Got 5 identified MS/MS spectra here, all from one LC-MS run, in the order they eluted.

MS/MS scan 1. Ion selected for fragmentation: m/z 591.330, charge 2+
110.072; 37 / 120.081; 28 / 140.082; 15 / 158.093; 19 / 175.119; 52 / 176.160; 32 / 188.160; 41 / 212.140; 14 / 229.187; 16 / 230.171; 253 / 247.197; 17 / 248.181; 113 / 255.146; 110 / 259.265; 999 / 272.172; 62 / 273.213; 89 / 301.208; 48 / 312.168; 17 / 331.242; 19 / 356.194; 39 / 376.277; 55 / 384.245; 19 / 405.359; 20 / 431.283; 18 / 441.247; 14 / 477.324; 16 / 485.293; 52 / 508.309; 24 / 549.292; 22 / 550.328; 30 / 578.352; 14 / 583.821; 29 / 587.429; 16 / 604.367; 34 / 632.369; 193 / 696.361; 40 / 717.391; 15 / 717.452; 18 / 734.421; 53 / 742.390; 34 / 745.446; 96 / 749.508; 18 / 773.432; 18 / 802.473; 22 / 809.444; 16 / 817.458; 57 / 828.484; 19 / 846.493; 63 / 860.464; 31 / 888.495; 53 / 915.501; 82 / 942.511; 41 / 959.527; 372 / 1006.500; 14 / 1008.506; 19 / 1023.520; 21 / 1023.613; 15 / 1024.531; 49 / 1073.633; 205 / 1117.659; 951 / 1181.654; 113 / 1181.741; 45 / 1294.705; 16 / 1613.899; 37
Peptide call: (+229.16)-AM(+15.99)TFITPR (confidence 90%)
Formula: C50[13C]4H89N12[15N]O14S
Bond coverage: 7 of 7
Order taken from the database: none
Marked peaks:
110.072; 37 = ? / 120.081; 28 = immonium F / 140.082; 15 = ? / 158.093; 19 = y1-NH3 / 175.119; 52 = y1 / 176.160; 32 = ? / 188.160; 41 = ? / 212.140; 14 = ? / 229.187; 16 = ? / 230.171; 253 = tag ion / 247.197; 17 = ? / 248.181; 113 = ? / 255.146; 110 = y2-NH3 / 259.265; 999 = ? / 272.172; 62 = y2 / 273.213; 89 = a1 / 301.208; 48 = b1 / 312.168; 17 = ? / 331.242; 19 = ? / 356.194; 39 = y3-NH3 / 376.277; 55 = ? / 384.245; 19 = b2-CH4SO / 405.359; 20 = ? / 431.283; 18 = ? / 441.247; 14 = ? / 477.324; 16 = ? / 485.293; 52 = b3-CH4SO / 508.309; 24 = ? / 549.292; 22 = b3 / 550.328; 30 = ? / 578.352; 14 = ? / 583.821; 29 = ? / 587.429; 16 = ? / 604.367; 34 = ? / 632.369; 193 = ? / 696.361; 40 = b4 / 717.391; 15 = y6-NH3 / 717.452; 18 = ? / 734.421; 53 = y6 / 742.390; 34 = ? / 745.446; 96 = b5-CH4SO / 749.508; 18 = ? / 773.432; 18 = ? / 802.473; 22 = ? / 809.444; 16 = b5 / 817.458; 57 = y7-CH4SO / 828.484; 19 = ? / 846.493; 63 = b6-CH4SO / 860.464; 31 = ? / 888.495; 53 = ? / 915.501; 82 = ? / 942.511; 41 = ? / 959.527; 372 = ? / 1006.500; 14 = ? / 1008.506; 19 = ? / 1023.520; 21 = ? / 1023.613; 15 = ? / 1024.531; 49 = ? / 1073.633; 205 = ? / 1117.659; 951 = ? / 1181.654; 113 = prec / 1181.741; 45 = ? / 1294.705; 16 = ? / 1613.899; 37 = ?

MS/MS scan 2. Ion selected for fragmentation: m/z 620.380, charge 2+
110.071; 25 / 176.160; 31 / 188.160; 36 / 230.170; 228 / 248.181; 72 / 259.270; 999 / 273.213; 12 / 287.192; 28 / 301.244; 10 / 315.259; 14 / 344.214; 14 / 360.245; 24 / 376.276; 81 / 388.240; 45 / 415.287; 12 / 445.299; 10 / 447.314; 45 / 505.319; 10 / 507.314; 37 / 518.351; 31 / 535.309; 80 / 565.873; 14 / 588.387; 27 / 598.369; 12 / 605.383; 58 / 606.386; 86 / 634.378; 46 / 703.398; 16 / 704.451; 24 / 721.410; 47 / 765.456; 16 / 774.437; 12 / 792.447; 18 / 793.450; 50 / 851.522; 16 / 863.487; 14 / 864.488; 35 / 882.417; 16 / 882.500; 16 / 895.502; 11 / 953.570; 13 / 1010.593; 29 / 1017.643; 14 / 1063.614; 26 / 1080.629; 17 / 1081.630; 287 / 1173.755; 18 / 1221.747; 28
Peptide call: (+229.16)-GTFVSAAK(+229.16) selected as M+1 (confidence 99%)
Formula: C51[13C]8H97N11[15N]2O15
Bond coverage: 7 of 7
Order taken from the database: none
Marked peaks:
110.071; 25 = ? / 176.160; 31 = ? / 188.160; 36 = ? / 230.170; 228 = tag ion / 248.181; 72 = ? / 259.270; 999 = ? / 273.213; 12 = ? / 287.192; 28 = b1 / 301.244; 10 = ? / 315.259; 14 = ? / 344.214; 14 = y5-NH3++ / 360.245; 24 = a2 / 376.276; 81 = y1 / 388.240; 45 = b2 / 415.287; 12 = ? / 445.299; 10 = ? / 447.314; 45 = y2 / 505.319; 10 = ? / 507.314; 37 = a3 / 518.351; 31 = y3 / 535.309; 80 = b3 / 565.873; 14 = ? / 588.387; 27 = ? / 598.369; 12 = ? / 605.383; 58 = y4 / 606.386; 86 = a4 / 634.378; 46 = b4 / 703.398; 16 = b5-H2O / 704.451; 24 = y5 / 721.410; 47 = b5 / 765.456; 16 = ? / 774.437; 12 = b6-H2O / 792.447; 18 = b6 / 793.450; 50 = b6 isotope / 851.522; 16 = y6 / 863.487; 14 = b7 / 864.488; 35 = b7 isotope / 882.417; 16 = ? / 882.500; 16 = ? / 895.502; 11 = ? / 953.570; 13 = ? / 1010.593; 29 = ? / 1017.643; 14 = ? / 1063.614; 26 = ? / 1080.629; 17 = ? / 1081.630; 287 = ? / 1173.755; 18 = ? / 1221.747; 28 = ?

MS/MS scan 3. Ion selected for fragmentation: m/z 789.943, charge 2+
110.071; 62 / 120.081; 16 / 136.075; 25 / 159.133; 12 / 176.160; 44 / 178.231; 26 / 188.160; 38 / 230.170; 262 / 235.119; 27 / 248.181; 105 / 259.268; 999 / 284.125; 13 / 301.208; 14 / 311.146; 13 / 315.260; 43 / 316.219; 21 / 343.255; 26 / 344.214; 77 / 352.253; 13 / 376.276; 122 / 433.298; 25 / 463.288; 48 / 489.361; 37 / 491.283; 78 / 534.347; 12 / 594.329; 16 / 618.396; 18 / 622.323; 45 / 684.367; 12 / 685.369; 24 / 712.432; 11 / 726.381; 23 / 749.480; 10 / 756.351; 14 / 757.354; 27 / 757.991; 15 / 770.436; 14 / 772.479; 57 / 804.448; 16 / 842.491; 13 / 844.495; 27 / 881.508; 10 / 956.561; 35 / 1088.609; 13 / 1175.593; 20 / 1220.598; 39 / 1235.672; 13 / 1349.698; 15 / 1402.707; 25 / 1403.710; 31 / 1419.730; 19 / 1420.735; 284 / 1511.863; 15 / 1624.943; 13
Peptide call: (+229.16)-NFMPSPGEIK(+229.16) selected as M+1 (confidence 99%)
Formula: C66[13C]8H118N14[15N]2O19S
Bond coverage: 6 of 9
Order taken from the database: P4-S5, P6-E8
Marked peaks:
110.071; 62 = ? / 120.081; 16 = immonium F / 136.075; 25 = ? / 159.133; 12 = ? / 176.160; 44 = ? / 178.231; 26 = ? / 188.160; 38 = ? / 230.170; 262 = tag ion / 235.119; 27 = ? / 248.181; 105 = ? / 259.268; 999 = ? / 284.125; 13 = ? / 301.208; 14 = ? / 311.146; 13 = ? / 315.260; 43 = ? / 316.219; 21 = a1 / 343.255; 26 = ? / 344.214; 77 = b1 / 352.253; 13 = ? / 376.276; 122 = y1 / 433.298; 25 = ? / 463.288; 48 = a2 / 489.361; 37 = y2 / 491.283; 78 = b2 / 534.347; 12 = ? / 594.329; 16 = a3 / 618.396; 18 = ? / 622.323; 45 = b3 / 684.367; 12 = ? / 685.369; 24 = ? / 712.432; 11 = ? / 726.381; 23 = ? / 749.480; 10 = ? / 756.351; 14 = ? / 757.354; 27 = ? / 757.991; 15 = ? / 770.436; 14 = ? / 772.479; 57 = y5 / 804.448; 16 = ? / 842.491; 13 = y6-NH3 / 844.495; 27 = ? / 881.508; 10 = ? / 956.561; 35 = y7 / 1088.609; 13 = ? / 1175.593; 20 = ? / 1220.598; 39 = ? / 1235.672; 13 = ? / 1349.698; 15 = ? / 1402.707; 25 = ? / 1403.710; 31 = ? / 1419.730; 19 = ? / 1420.735; 284 = ? / 1511.863; 15 = ? / 1624.943; 13 = ?

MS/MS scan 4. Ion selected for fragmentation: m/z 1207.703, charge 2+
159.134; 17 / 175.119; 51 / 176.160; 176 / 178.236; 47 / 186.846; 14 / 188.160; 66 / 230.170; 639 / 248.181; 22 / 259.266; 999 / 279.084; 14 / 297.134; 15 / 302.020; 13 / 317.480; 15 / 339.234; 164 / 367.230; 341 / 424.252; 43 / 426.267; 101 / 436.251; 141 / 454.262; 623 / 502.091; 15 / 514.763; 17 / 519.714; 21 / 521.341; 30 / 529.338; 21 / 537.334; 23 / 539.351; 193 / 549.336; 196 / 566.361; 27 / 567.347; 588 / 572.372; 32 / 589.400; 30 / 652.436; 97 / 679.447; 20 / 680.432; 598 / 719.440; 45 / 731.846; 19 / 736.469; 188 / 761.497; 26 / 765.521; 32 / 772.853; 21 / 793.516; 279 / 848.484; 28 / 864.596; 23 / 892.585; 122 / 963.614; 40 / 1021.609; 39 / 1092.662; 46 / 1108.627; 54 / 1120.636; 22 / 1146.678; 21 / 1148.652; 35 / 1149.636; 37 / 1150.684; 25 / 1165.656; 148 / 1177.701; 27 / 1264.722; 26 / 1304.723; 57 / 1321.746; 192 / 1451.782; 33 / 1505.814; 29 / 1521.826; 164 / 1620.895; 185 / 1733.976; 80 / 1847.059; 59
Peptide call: (+229.16)-HSIIIVAEGVGSGVEFGK(+229.16)R selected as M+1 (confidence 99%)
Formula: C103[13C]8H183N27[15N]2O30
Bond coverage: 15 of 18
Order taken from the database: G13-E15, G17-K18
Marked peaks:
159.134; 17 = ? / 175.119; 51 = y1 / 176.160; 176 = ? / 178.236; 47 = ? / 186.846; 14 = ? / 188.160; 66 = ? / 230.170; 639 = tag ion / 248.181; 22 = ? / 259.266; 999 = ? / 279.084; 14 = ? / 297.134; 15 = ? / 302.020; 13 = ? / 317.480; 15 = ? / 339.234; 164 = a1 / 367.230; 341 = b1 / 424.252; 43 = ? / 426.267; 101 = a2 / 436.251; 141 = b2-H2O / 454.262; 623 = b2 / 502.091; 15 = ? / 514.763; 17 = ? / 519.714; 21 = ? / 521.341; 30 = ? / 529.338; 21 = ? / 537.334; 23 = ? / 539.351; 193 = a3 / 549.336; 196 = b3-H2O / 566.361; 27 = ? / 567.347; 588 = b3 / 572.372; 32 = y3-NH3 / 589.400; 30 = y3 / 652.436; 97 = a4 / 679.447; 20 = ? / 680.432; 598 = b4 / 719.440; 45 = y4-NH3 / 731.846; 19 = ? / 736.469; 188 = y4 / 761.497; 26 = ? / 765.521; 32 = a5 / 772.853; 21 = ? / 793.516; 279 = b5 / 848.484; 28 = y5-NH3 / 864.596; 23 = ? / 892.585; 122 = b6 / 963.614; 40 = b7 / 1021.609; 39 = y7 / 1092.662; 46 = b8 / 1108.627; 54 = y8 / 1120.636; 22 = ? / 1146.678; 21 = ? / 1148.652; 35 = ? / 1149.636; 37 = ? / 1150.684; 25 = ? / 1165.656; 148 = y9 / 1177.701; 27 = ? / 1264.722; 26 = y10 / 1304.723; 57 = y11-NH3 / 1321.746; 192 = y11 / 1451.782; 33 = ? / 1505.814; 29 = ? / 1521.826; 164 = y13 / 1620.895; 185 = y14 / 1733.976; 80 = y15 / 1847.059; 59 = y16

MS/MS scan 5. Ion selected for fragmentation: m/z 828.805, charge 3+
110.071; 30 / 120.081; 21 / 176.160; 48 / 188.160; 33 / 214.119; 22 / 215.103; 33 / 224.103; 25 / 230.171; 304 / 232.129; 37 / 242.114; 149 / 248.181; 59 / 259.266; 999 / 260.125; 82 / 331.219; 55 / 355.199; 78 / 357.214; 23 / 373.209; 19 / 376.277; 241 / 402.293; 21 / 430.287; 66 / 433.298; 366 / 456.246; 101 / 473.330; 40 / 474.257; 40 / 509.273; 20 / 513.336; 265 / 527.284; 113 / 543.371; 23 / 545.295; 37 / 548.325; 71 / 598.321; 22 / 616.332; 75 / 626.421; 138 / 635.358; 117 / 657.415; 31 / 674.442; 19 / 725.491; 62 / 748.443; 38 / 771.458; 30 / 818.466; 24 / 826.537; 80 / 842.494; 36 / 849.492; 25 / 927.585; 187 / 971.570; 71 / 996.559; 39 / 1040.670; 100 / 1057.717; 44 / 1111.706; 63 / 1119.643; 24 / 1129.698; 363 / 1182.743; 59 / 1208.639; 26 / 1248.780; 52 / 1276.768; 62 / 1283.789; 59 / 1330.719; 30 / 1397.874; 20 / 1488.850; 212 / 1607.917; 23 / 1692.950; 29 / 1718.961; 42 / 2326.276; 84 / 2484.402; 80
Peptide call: (+229.16)-TVLNK(+229.16)DFPDFTISN(+0.98)GK(+229.16) (confidence 99%)
Formula: C105[13C]12H185N22[15N]3O33
Bond coverage: 13 of 15
Order taken from the database: K5-D6, P8-D9
Marked peaks:
110.071; 30 = ? / 120.081; 21 = immonium F / 176.160; 48 = ? / 188.160; 33 = ? / 214.119; 22 = ? / 215.103; 33 = ? / 224.103; 25 = ? / 230.171; 304 = tag ion / 232.129; 37 = ? / 242.114; 149 = ? / 248.181; 59 = ? / 259.266; 999 = ? / 260.125; 82 = ? / 331.219; 55 = b1 / 355.199; 78 = ? / 357.214; 23 = ? / 373.209; 19 = ? / 376.277; 241 = y1 / 402.293; 21 = a2 / 430.287; 66 = b2 / 433.298; 366 = y2 / 456.246; 101 = ? / 473.330; 40 = ? / 474.257; 40 = ? / 509.273; 20 = ? / 513.336; 265 = ? / 527.284; 113 = ? / 543.371; 23 = b3 / 545.295; 37 = ? / 548.325; 71 = y3 / 598.321; 22 = ? / 616.332; 75 = ? / 626.421; 138 = ? / 635.358; 117 = y4 / 657.415; 31 = b4 / 674.442; 19 = ? / 725.491; 62 = ? / 748.443; 38 = y5 / 771.458; 30 = ? / 818.466; 24 = b10++ / 826.537; 80 = ? / 842.494; 36 = ? / 849.492; 25 = y6 / 927.585; 187 = ? / 971.570; 71 = ? / 996.559; 39 = y7 / 1040.670; 100 = ? / 1057.717; 44 = ? / 1111.706; 63 = ? / 1119.643; 24 = ? / 1129.698; 363 = b6 / 1182.743; 59 = ? / 1208.639; 26 = y9 / 1248.780; 52 = a7 / 1276.768; 62 = b7 / 1283.789; 59 = ? / 1330.719; 30 = ? / 1397.874; 20 = ? / 1488.850; 212 = b9 / 1607.917; 23 = ? / 1692.950; 29 = ? / 1718.961; 42 = b11-H2O / 2326.276; 84 = ? / 2484.402; 80 = prec

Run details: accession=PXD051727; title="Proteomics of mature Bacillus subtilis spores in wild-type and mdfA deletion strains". Species: Bacillus subtilis PY79. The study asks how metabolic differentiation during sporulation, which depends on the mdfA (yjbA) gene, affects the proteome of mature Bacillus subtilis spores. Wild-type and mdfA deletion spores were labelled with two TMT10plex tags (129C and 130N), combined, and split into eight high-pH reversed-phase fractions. Experimental condition: strain: PY79; material: mature spores; extract: high pH reversed-phase peptide fraction; fraction: 6. Proteolysis was carried out with trypsin. These spectra were measured on Orbitrap Fusion.